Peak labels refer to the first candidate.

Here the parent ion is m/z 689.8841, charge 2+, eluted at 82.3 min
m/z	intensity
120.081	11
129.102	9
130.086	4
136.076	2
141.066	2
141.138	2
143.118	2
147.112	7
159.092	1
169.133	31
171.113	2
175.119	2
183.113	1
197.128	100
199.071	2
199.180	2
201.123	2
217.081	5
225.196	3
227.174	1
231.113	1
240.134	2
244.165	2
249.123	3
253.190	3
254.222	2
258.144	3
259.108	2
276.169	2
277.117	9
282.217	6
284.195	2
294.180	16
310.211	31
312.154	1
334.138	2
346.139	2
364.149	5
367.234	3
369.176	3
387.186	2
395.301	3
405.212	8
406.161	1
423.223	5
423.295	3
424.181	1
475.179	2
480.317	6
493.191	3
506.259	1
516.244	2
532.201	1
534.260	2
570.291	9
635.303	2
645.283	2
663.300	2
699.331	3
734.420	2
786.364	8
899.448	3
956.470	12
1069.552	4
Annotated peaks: 120.081 (immonium F), 129.102 (y1-H2O), 130.086 (y1-NH3), 143.118 (int GL-CO), 147.112 (y1), 169.133 (a2), 171.113 (int GL), 183.113 (int LS-H2O), 197.128 (b2), 199.071 (int SE-H2O), 199.180 (int LL-CO), 201.123 (int LS), 217.081 (int SE), 227.174 (int LL), 240.134 (int GLS-H2O), 249.123 (int EF-CO), 258.144 (int GLS), 259.108 (int EF-H2O), 276.169 (y2-H2O), 277.117 (int EF), 282.217 (a3), 284.195 (int GLL), 294.180 (y2), 310.211 (b3), 346.139 (int SEF-H2O), 364.149 (int SEF), 387.186 (int GLSE), 395.301 (a4), 405.212 (y3-H2O), 406.161 (int EFE), 423.223 (y3), 423.295 (b4), 480.317 (b5), 493.191 (int SEFE), 570.291 (y4), 699.331 (y5), 786.364 (y6), 899.448 (y7), 956.470 (y8), 1069.552 (y9)
Best candidate: [Delta:H(2)C(2)]-LGLLGLSEFEFK (fairly high, 85%); or none of these (very low, 15%)
Theoretical neutral mass: 1377.7544 Da; Mass error: -0.5 ppm; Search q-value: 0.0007; Precursor neutral mass: 1377.754 Da; Residues the ladder does not order: L1-G2

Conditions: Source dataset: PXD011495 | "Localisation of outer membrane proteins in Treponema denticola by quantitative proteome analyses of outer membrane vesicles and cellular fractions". Origin (species): Treponema denticola ATCC 35405. enzyme=trypsin. The peptides were measured on Q Exactive.